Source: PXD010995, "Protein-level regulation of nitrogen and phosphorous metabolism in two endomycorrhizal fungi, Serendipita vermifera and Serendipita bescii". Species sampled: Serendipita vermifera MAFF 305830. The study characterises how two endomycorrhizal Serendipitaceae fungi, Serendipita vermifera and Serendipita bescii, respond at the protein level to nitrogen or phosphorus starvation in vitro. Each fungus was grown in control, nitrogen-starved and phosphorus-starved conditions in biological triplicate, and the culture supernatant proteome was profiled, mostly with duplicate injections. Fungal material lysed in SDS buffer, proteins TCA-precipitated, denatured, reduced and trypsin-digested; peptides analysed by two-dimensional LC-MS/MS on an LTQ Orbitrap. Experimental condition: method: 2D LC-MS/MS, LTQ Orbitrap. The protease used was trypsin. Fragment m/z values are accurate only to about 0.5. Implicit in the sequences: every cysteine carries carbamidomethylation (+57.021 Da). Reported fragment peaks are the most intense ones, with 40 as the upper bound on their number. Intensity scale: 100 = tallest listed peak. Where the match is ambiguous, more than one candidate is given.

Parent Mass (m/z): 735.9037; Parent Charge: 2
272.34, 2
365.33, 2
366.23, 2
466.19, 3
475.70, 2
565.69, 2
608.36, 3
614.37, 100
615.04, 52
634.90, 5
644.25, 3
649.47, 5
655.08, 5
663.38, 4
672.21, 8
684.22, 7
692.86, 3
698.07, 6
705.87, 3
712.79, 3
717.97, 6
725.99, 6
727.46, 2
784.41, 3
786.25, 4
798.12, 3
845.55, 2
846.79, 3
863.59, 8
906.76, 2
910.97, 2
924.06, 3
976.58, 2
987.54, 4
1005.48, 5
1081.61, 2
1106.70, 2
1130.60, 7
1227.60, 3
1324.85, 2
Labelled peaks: 365.33 -> y3 +FAK, 466.19 -> y4 +T, 863.59 -> y8, 1130.60 -> y11 +PGI, 1227.60 -> y12 +P, 614.37 -> y12++, 672.21 -> y13++ +N[+0.9840], 608.36 -> b7, 1005.48 -> b11, 1106.70 -> b12 +T, 845.55 -> y8-H2O, 987.54 -> b11-H2O
Interpretation: GAN[+0.9840]PPGIQGLVTFAK, probability 98%
Molecular formula: C67H107N17O20
Intensity explained: 51%
Protein's organism: Serendipita vermifera
Precursor neutral mass: 1469.793 Da
Stretches of unproven order: G1-A2, P5-I7, Q8-V11, F13-K15